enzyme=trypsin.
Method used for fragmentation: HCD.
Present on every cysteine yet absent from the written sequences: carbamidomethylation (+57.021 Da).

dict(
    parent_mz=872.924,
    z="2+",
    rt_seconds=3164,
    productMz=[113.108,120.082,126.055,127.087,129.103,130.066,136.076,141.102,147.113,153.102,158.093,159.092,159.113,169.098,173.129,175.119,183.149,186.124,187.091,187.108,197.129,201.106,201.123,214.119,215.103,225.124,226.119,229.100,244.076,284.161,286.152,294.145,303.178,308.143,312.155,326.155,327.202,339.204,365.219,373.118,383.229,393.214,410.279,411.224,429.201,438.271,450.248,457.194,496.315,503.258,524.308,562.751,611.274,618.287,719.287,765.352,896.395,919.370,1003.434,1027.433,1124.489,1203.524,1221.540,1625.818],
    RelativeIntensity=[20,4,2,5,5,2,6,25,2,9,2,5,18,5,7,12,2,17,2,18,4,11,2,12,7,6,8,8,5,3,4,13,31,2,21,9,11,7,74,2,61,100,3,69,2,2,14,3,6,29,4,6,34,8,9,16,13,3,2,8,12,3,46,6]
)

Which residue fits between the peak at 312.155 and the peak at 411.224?
Gap 99.069: valine (V), residue mass 99.068.

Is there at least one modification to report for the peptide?
Yes, it is modified: cyclisation to pyroglutamate on the N-terminus.

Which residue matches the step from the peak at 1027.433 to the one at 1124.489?
Observed 97.056, residue mass 97.053, matched to proline (P).

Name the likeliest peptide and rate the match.
[Gln->pyro-Glu]-QLSVIPPMMFDAEQR, very high, 99%

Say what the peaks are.
393.214 = b4-H2O; 411.224 = b4; 383.229 = a4; 1221.540 = y10; 611.274 = y10^2; 303.178 = y2; 503.258 = y4; 312.155 = b3; 187.108 = int. SV; 159.113 = int. SV-CO; 765.352 = y6; 896.395 = y7; 294.145 = b3-H2O; 1124.489 = y9; 175.119 = y1; 201.106 = int. PM-CO; 326.155 = int. PPM; 719.287 = int. PPMMFD; 229.100 = int. PM; 618.287 = y5; 1027.433 = y8; 173.129 = int. LS-CO; 225.124 = b2; 562.751 = y9^2; 496.315 = a5; 169.098 = int. SV-H2O; 286.152 = y2-NH3; 524.308 = b5; 120.082 = imm F; 197.129 = a2; 457.194 = int. PPMM; 284.161 = a3; 1203.524 = y10-H2O; 201.123 = int. LS; 158.093 = y1-NH3

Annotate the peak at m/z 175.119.
m/z 175.119 is labelled y1, which refers to the last residue (R), charge 1+.

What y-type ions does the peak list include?
y1, y2, y4, y5, y6, y7, y8, y9 and y10.